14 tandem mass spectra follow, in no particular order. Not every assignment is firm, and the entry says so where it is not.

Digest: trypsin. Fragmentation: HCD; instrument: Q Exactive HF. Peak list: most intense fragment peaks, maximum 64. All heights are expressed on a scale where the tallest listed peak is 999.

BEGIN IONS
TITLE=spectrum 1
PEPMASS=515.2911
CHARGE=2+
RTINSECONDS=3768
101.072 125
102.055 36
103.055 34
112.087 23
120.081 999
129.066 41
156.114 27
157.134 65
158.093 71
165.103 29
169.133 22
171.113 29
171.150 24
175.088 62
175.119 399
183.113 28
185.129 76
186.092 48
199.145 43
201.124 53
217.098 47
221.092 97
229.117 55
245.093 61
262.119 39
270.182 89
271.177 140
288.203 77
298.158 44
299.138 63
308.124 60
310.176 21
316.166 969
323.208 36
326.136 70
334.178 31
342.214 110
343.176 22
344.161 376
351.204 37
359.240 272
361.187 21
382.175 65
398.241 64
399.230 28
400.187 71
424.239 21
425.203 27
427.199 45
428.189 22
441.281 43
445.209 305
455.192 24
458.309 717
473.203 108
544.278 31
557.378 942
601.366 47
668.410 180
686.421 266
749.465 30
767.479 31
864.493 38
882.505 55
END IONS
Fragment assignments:
175.12	y1 +R
288.20	y2 +I
359.24	y3 +A
458.31	y4 +V
557.38	y5 +V
686.42	y6 +E
882.51	y8 +N(-17.03)V
245.09	b2 +FN(-17.03)
344.16	b3 +V
473.20	b4 +E
158.09	y1-NH3
271.18	y2-NH3
342.21	y3-NH3
441.28	y4-NH3
668.41	y6-H2O
767.48	y7-H2O
864.49	y8-H2O
455.19	b4-H2O
217.10	a2
316.17	a3
445.21	a4
157.13	internal AI-CO
171.11	internal VA
171.15	internal VV-CO
185.13	internal AI
199.15	internal VV
201.12	internal VE-CO
229.12	internal VE
270.18	internal VVA
308.12	internal N(-17.03)VE-H2O
326.14	internal N(-17.03)VE
425.20	internal N(-17.03)VEV
102.06	Imm-E
112.09	Imm-R-NH3
120.08	Imm-F
Putative IDs:
- FN(-17.03)VEVVAIR - 0.75

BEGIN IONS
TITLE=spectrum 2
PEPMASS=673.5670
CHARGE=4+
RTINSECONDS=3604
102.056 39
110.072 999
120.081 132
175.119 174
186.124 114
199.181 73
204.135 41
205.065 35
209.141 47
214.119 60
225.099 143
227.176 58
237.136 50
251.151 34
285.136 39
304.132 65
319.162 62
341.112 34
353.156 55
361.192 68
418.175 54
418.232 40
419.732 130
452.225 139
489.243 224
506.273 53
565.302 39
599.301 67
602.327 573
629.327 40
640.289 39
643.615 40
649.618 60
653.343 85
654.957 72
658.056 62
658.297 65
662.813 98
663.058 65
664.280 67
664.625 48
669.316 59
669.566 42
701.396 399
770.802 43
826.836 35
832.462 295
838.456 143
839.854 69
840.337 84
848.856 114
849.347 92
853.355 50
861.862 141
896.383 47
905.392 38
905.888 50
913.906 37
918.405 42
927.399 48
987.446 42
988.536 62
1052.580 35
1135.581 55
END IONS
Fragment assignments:
175.12	y1 +R
489.24	y4 +QGE
602.33	y5 +L
701.40	y6 +V
838.46	y7 +H
419.73	y7(2+)
1052.58	y9 +TI
669.32	y18(3+)
225.10	b2 +HS
353.16	b3 +Q
452.23	b4 +V
599.30	b5 +F
987.45	b9
770.80	b14(2+)
927.40	b17(2+) +VTI
861.86	b16-H2O(2+)
918.41	b17-H2O(2+)
209.14	internal HV-CO
237.14	internal HV
251.15	internal IH
102.06	Imm-E
110.07	Imm-H
120.08	Imm-F
Putative IDs:
- HSQVFSTAEDNQSAVTIHVLQGER + a calcium ion in place of two protons (+37.947 Da) (site open) - 0.90

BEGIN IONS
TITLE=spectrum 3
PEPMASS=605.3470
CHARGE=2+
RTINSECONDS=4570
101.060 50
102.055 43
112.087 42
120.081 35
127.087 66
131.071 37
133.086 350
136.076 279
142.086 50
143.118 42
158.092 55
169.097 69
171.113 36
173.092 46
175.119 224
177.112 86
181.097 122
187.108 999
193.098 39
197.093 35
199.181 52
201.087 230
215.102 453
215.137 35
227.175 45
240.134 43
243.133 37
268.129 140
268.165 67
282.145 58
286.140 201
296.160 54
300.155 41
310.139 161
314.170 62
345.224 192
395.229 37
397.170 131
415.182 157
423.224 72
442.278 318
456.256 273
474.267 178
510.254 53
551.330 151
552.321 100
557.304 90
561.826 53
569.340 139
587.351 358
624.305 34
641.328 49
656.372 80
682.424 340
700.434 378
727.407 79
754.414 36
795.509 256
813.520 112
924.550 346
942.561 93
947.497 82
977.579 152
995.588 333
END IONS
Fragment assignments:
175.12	y1 +R
345.22	y3 +GL
474.27	y4 +E
587.35	y5 +L
700.43	y6 +L
813.52	y7 +I
924.55	y8 +E(-18.01)
995.59	y9 +A
215.10	b2 +DV
286.14	b3 +A
397.17	b4 +E(-18.01)
510.25	b5 +I
158.09	y1-NH3
456.26	y4-H2O
569.34	y5-H2O
682.42	y6-H2O
795.51	y7-H2O
977.58	y9-H2O
197.09	b2-H2O
268.13	b3-H2O
187.11	a2
143.12	internal VA-CO
171.11	internal VA
199.18	internal IL-CO
215.14	internal LE-CO
227.18	internal IL
243.13	internal LE
282.15	internal VAE(-18.01)
296.16	internal AE(-18.01)I
300.16	internal LEG
395.23	internal VAE(-18.01)I
102.06	Imm-E
112.09	Imm-R-NH3
Putative IDs:
- DVAE(-18.01)ILLEGLR - 0.55
- DVAEILLE(-18.01)GLR - 0.05

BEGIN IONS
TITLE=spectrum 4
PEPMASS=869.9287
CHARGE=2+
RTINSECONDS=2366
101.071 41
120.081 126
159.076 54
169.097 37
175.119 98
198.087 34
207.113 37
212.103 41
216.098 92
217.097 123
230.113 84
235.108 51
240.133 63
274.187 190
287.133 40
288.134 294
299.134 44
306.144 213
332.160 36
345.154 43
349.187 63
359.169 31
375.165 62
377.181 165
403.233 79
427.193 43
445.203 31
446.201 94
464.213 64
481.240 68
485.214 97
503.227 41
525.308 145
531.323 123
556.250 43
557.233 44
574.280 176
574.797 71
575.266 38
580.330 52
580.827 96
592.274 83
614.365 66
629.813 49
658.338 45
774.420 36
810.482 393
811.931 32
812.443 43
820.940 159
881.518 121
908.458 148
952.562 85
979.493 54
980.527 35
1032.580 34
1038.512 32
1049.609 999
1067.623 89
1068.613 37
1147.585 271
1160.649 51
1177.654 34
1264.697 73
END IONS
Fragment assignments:
175.12	y1 +R
274.19	y2 +V
403.23	y3 +E
531.32	y4 +K
908.46	y7 +PVT(+79.97)
979.49	y8 +A
1147.59	y10 +PA
235.11	b2 +FS
306.14	b3 +A
377.18	b4 +A
464.21	b5 +S
592.27	b6 +Q
614.37	y5-H3PO4
810.48	y7-H3PO4
881.52	y8-H3PO4
952.56	y9-H3PO4
1049.61	y10-H3PO4
525.31	y10-H3PO4(2+)
629.81	y11-NH3(2+)
1264.70	y12-H3PO4
217.10	b2-H2O
288.13	b3-H2O
359.17	b4-H2O
446.20	b5-H2O
207.11	a2
349.19	a4
820.94	parent-H3PO4(2+)
159.08	internal SA
169.10	internal PA
198.09	internal SQ-H2O
212.10	internal SAA-H2O
216.10	internal SQ
230.11	internal SAA
240.13	internal PAA
287.13	internal ASQ
101.07	Imm-Q
120.08	Imm-F
Putative IDs:
- FSAASQPAAPVT(+79.97)KEVR - 0.98
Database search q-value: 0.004

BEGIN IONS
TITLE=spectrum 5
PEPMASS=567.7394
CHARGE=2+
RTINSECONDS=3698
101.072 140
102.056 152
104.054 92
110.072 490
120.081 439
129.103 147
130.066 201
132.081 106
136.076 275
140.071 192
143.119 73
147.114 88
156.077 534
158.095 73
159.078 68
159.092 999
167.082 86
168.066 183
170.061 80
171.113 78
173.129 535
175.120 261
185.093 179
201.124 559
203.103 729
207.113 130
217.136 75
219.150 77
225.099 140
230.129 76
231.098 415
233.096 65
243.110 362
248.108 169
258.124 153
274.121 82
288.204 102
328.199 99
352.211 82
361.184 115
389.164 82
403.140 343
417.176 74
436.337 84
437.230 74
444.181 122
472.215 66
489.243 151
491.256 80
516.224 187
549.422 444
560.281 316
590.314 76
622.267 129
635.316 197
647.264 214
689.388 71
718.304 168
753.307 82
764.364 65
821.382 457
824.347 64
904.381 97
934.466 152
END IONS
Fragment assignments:
156.08	y1 +H
243.11	y2 +S
403.14	y3 +C(+57.02)
516.22	y4 +L
647.26	y5 +M
718.30	y6 +A
904.38	y7 +W
231.10	b2 +TE
417.18	b3 +W
225.10	y2-H2O
203.10	a2
389.16	internal WAM
102.06	Imm-E
104.05	Imm-M
110.07	Imm-H
159.09	Imm-W
Putative IDs:
- TEWAMLC(+57.02)SH - 0.99
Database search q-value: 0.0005

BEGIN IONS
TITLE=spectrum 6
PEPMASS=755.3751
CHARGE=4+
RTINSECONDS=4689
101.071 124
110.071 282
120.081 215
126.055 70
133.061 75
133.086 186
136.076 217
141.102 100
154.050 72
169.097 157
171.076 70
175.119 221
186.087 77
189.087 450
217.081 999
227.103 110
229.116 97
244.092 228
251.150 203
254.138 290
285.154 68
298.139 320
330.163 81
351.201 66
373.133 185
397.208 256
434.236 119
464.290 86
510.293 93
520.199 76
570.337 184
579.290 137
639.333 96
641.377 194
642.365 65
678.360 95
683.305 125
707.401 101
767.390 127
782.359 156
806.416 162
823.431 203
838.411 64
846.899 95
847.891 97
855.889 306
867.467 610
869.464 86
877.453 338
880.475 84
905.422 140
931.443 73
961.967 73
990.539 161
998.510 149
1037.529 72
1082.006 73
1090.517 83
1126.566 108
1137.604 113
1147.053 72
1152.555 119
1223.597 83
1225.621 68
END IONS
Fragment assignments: none made
Putative IDs: unknown

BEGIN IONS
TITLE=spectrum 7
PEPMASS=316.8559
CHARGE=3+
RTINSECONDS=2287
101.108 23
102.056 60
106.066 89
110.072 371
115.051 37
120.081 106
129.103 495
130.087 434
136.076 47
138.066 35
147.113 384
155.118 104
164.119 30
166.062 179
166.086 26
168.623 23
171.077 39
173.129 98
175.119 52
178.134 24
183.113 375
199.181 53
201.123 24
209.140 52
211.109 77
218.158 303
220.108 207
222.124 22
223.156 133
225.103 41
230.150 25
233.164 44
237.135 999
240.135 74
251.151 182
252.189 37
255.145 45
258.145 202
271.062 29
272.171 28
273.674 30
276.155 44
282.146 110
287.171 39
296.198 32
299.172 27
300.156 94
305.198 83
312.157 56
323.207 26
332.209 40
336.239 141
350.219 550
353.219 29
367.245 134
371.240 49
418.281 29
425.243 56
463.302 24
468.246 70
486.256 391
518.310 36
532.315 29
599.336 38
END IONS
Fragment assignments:
147.11	y1 +K
276.16	y2 +E
486.26	y4 +N(-17.03)L
599.34	y5 +I
425.24	y7(2+) +HI
237.14	b2 +VH
350.22	b3 +I
463.30	b4 +I
129.10	y1-H2O
130.09	y1-NH3
258.15	y2-H2O
468.25	y4-H2O
332.21	b3-H2O
209.14	a2
183.11	internal IN(-17.03)-CO
211.11	internal IN(-17.03)
223.16	internal HI-CO
251.15	internal HI
101.11	Imm-K
102.06	Imm-E
110.07	Imm-H
Putative IDs:
- VHIIN(-17.03)LEK - 0.75

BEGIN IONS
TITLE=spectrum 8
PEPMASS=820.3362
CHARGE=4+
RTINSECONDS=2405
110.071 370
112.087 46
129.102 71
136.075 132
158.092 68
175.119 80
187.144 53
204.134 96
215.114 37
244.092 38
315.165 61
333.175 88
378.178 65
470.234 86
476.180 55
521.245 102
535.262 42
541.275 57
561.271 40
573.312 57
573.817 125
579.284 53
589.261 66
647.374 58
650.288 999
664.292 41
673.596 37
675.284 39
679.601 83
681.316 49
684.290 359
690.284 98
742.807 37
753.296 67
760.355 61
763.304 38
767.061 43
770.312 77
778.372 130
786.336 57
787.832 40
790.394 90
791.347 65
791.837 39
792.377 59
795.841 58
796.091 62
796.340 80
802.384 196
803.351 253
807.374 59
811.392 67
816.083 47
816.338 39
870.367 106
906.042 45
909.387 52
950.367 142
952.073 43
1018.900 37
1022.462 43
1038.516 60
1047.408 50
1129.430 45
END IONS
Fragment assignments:
204.13	y2 +GK
333.18	y3 +E
470.23	y4 +H
541.28	y5 +A
807.37	y7 +EH
684.29	y11(2+)
950.37	y16(2+)
1018.90	y17(2+) +H
679.60	y17(3+)
1047.41	y18(2+) +G
909.39	b7
1022.46	b8 +L
870.37	b14(2+)
129.10	y1-H2O
315.17	y3-H2O
675.28	y11-H2O(2+)
535.26	b5-H3PO4
187.14	a2
795.84	parent-H3PO4(4+)
816.08	parent-NH3(4+)
110.07	Imm-H
112.09	Imm-R-NH3
136.08	Imm-Y
796.09	parent-H3PO4(4+) isotope
796.34	parent-H3PO4(4+) 2nd isotope
816.34	parent-NH3(4+) isotope
Putative IDs:
- LTNHS(+79.97)LYLYGHC(+57.02)AEGDC(+57.02)REDEHAHEGK - 0.35
- LT(+79.97)NHSLYLYGHC(+57.02)AEGDC(+57.02)REDEHAHEGK - 0.30
- LTNHSLY(+79.97)LYGHC(+57.02)AEGDC(+57.02)REDEHAHEGK - 0.30

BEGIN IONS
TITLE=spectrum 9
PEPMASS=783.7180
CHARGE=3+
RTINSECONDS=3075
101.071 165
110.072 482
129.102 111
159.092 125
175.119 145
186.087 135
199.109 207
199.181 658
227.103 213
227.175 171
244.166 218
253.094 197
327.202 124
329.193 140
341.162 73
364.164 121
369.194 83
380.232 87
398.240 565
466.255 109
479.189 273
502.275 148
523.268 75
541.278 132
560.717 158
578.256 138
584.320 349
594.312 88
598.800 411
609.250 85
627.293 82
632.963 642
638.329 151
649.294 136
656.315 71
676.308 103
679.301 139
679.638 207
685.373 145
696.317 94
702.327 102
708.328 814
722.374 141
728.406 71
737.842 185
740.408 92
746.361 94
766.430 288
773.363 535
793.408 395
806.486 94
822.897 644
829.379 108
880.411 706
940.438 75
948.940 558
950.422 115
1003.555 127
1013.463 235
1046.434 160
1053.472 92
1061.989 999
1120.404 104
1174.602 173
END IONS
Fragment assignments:
175.12	y1 +R
329.19	y3 +GP
466.26	y4 +H
594.31	y5 +Q
722.37	y6 +Q
793.41	y7 +A
502.28	y9(2+) +PL
1174.60	y11 +GN
656.32	y12(2+) +D(+21.98)
737.84	y13(2+) +Y
773.36	y14(2+) +A
822.90	y15(2+) +V
880.41	y16(2+) +D
948.94	y17(2+) +H
1013.46	y18(2+) +E
1061.99	y19(2+) +P
708.33	y19(3+)
227.18	b2 +LL
1053.47	y19-NH3(2+)
199.18	a2
199.11	internal PE-CO
227.10	internal PE
253.09	internal HD
364.16	internal PEH
479.19	internal PEHD
578.26	internal PEHDV
649.29	internal PEHDVA
101.07	Imm-Q
110.07	Imm-H
Putative IDs:
- LLPEHDVAYDGNPLAQQHGPR + a sodium ion in place of a proton (+21.982 Da) (site open) - 0.90

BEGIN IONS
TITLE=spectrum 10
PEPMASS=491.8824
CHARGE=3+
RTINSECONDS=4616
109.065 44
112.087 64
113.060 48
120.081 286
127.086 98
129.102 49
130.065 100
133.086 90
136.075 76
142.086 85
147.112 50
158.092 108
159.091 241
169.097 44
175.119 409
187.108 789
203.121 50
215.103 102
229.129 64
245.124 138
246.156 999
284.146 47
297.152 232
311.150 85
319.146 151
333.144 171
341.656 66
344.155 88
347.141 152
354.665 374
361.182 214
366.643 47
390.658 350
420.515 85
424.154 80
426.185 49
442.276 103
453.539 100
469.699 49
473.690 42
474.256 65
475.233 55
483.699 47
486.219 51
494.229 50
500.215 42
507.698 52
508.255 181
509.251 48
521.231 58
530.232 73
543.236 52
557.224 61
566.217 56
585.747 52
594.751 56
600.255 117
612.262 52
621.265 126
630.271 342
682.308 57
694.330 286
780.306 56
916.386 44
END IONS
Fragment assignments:
175.12	y1 +R
246.16	y2 +A
361.18	y3 +D
508.26	y4 +F
694.33	y5 +W
424.15	y6(2+) +D(+37.95)
473.69	y7(2+) +V
530.23	y8(2+) +L
594.75	y9(2+) +E
630.27	y10(2+) +A
420.52	y10(3+)
453.54	y11(3+) +V
215.10	b2 +DV
780.31	b7
158.09	y1-NH3
229.13	y2-NH3
344.16	y3-NH3
521.23	y8-H2O(2+)
585.75	y9-H2O(2+)
621.27	y10-H2O(2+)
187.11	a2
112.09	Imm-R-NH3
120.08	Imm-F
159.09	Imm-W
Putative IDs:
- DVAELVDWFDAR with a calcium ion in place of two protons (+37.947 Da) (unlocalised) - 0.90

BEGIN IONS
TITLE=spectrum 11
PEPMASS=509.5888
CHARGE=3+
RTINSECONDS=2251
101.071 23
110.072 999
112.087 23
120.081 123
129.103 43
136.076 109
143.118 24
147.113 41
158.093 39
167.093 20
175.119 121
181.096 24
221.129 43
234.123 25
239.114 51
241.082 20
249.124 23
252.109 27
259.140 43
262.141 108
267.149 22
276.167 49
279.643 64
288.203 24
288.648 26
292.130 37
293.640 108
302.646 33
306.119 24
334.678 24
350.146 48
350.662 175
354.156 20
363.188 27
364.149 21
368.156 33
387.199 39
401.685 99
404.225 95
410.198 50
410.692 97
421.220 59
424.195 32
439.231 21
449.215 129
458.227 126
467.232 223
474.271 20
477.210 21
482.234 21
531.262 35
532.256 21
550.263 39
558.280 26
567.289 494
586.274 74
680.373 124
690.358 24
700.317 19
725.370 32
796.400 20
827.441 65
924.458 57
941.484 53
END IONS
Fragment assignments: none made
Putative IDs: no confident match

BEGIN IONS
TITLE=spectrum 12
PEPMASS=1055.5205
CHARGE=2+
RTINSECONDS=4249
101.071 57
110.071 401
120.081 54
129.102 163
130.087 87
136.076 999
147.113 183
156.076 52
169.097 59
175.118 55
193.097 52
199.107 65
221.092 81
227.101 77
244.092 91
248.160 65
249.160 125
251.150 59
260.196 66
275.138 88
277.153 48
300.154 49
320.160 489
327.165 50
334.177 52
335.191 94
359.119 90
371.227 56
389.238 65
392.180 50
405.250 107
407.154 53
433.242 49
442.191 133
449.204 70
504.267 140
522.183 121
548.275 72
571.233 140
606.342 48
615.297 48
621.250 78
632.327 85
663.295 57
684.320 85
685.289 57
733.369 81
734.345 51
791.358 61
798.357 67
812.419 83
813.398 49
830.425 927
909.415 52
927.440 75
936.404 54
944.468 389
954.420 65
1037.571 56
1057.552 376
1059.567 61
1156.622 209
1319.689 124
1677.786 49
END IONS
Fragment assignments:
147.11	y1 +K
260.20	y2 +L
389.24	y3 +E
504.27	y4 +D
632.33	y5 +Q
733.37	y6 +T
830.43	y7 +P
944.47	y8 +N
1057.55	y9 +L
1156.62	y10 +V
1319.69	y11 +Y
1677.79	y14 +N(+0.98)DQ
320.16	b3 +VGY
433.24	b4 +I
548.28	b5 +N(+0.98)
663.30	b6 +D
791.36	b7 +Q
954.42	b8 +Y
130.09	y1-NH3
371.23	y3-H2O
615.30	y5-NH3
812.42	y7-H2O
813.40	y7-NH3
927.44	y8-NH3
936.40	b8-H2O
129.10	a2
405.25	a4
193.10	internal GY-CO
199.11	internal PT
221.09	internal GY
244.09	internal DQ
249.16	internal YI-CO
277.15	internal YI
327.17	internal PTQ
334.18	internal GYI
359.12	internal N(+0.98)DQ
392.18	internal YIN(+0.98)
407.15	internal DQY
442.19	internal PTQD
449.20	internal GYIN(+0.98)
522.18	internal N(+0.98)DQY
571.23	internal PTQDE
684.32	internal PTQDEL
101.07	Imm-Q
136.08	Imm-Y
Putative IDs:
- VGYIN(+0.98)DQYVLNPTQDELK - 0.99

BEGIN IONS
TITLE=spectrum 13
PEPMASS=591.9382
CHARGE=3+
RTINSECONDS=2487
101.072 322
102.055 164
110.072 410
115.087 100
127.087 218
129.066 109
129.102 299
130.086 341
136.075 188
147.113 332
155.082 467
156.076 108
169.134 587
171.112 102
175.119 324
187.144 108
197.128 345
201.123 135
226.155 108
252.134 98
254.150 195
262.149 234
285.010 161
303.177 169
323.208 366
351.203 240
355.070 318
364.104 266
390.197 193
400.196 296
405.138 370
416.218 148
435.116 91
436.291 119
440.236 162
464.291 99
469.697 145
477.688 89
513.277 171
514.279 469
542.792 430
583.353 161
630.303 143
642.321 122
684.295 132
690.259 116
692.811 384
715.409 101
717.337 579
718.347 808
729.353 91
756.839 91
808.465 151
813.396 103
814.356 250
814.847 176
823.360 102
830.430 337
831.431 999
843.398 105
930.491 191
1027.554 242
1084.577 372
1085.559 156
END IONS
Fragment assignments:
147.11	y1 +K
390.20	y4 +AGD
400.20	b3 +RQD
513.28	b4 +I
642.32	b5 +E
729.35	b6 +S
843.40	b7 +N
692.81	b11(2+)
756.84	b13(2+) +AG
814.36	b14(2+) +D
129.10	y1-H2O
130.09	y1-NH3
684.30	b11-NH3(2+)
101.07	Imm-Q
102.06	Imm-E
136.08	Imm-Y
Putative IDs:
- RQDIESNLQYDAGDK, carrying a sodium ion in place of a proton (+21.982 Da) at an undetermined site - 0.90

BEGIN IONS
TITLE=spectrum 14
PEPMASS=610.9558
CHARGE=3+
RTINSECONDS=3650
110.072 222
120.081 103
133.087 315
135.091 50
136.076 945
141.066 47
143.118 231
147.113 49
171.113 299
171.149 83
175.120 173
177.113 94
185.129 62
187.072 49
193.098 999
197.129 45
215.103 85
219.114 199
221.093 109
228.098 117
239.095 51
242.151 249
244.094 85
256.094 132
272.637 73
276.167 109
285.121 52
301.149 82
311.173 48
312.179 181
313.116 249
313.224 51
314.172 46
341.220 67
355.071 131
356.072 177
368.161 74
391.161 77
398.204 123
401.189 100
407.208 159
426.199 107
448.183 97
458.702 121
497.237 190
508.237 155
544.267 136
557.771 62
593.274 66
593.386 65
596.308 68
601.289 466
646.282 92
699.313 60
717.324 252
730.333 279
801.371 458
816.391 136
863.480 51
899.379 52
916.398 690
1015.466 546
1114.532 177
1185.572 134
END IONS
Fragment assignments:
175.12	y1 +R
276.17	y2 +T
407.21	y3 +M
544.27	y4 +H
272.64	y4(2+)
601.29	y5 +G
301.15	y5(2+)
730.33	y6 +E
801.37	y7 +A
401.19	y7(2+)
916.40	y8 +D
458.70	y8(2+)
1015.47	y9 +V
508.24	y9(2+)
1114.53	y10 +V
557.77	y10(2+)
1185.57	y11 +A
221.09	b2 +GY
646.28	b7
717.32	b8 +A
816.39	b9 +V
899.38	y8-NH3
699.31	b8-H2O
193.10	a2
143.12	internal GL-CO
171.11	internal GL
185.13	internal LA
187.07	internal DA
215.10	internal VD
242.15	internal AGL
256.09	internal D(-18.01)SA
313.12	internal D(-18.01)SAG
314.17	internal VVD
341.22	internal GLAV
110.07	Imm-H
136.08	Imm-Y
Putative IDs:
- GYD(-18.01)SAGLAVVDAEGHMTR - 0.45
- GYDS(-18.01)AGLAVVDAEGHMTR - 0.40